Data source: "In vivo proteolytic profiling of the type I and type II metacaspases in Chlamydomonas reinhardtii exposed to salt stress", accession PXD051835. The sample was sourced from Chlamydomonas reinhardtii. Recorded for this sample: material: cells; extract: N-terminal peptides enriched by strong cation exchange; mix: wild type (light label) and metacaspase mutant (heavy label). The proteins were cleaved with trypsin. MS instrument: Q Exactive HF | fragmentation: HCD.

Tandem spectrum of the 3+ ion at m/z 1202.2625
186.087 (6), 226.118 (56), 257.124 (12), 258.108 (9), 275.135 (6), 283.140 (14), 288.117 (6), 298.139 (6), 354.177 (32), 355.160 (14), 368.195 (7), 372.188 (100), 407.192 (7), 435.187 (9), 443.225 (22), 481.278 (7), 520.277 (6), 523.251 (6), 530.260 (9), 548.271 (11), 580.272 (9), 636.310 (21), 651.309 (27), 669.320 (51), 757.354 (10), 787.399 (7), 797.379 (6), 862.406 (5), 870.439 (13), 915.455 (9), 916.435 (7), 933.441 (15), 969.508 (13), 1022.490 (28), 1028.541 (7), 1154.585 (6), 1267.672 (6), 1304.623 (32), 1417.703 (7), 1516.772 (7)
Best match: TEGFLPAAQIM(ox)EIVGQIEAGQTPGQPQQPEAPQQ (prob. 0.90)
Molecular formula: C156H246N42O54S
Monoisotopic mass: 3603.7515 Da
Explained intensity: 88%
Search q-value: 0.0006
Protein match: Uncharacterized protein (CHLRE_02g142800v5, A8J0Q8)
Residues: 150-183
Observed mass: 3603.766 Da
Residues the ladder does not order: T1-G3, P6-A8, M11-E12, G15-Q25, P26-Q27, P29-E30
Identified fragments: 186.087 (internal GQ) | 226.118 (internal QP) | 257.124 (y2-H2O) | 258.108 (y2-NH3) | 275.135 (y2) | 283.140 (internal PGQ) | 288.117 (b3) | 298.139 (internal PEA) | 354.177 (y3-H2O) | 355.160 (y3-NH3) | 368.195 (internal PAAQ) | 372.188 (y3) | 407.192 (a4) | 435.187 (b4) | 443.225 (y4) | 481.278 (internal PAAQI) | 520.277 (a5) | 523.251 (internal PEAPQ) | 530.260 (b5-H2O) | 548.271 (b5) | 580.272 (internal PQQPE) | 636.310 (internal PGQPQQ) | 651.309 (y6-H2O) | 669.320 (y6) | 787.399 (b8) | 797.379 (y7) | 915.455 (b9) | 1022.490 (y9) | 1028.541 (b10) | 1304.623 (b12) | 1417.703 (b13) | 1516.772 (b14)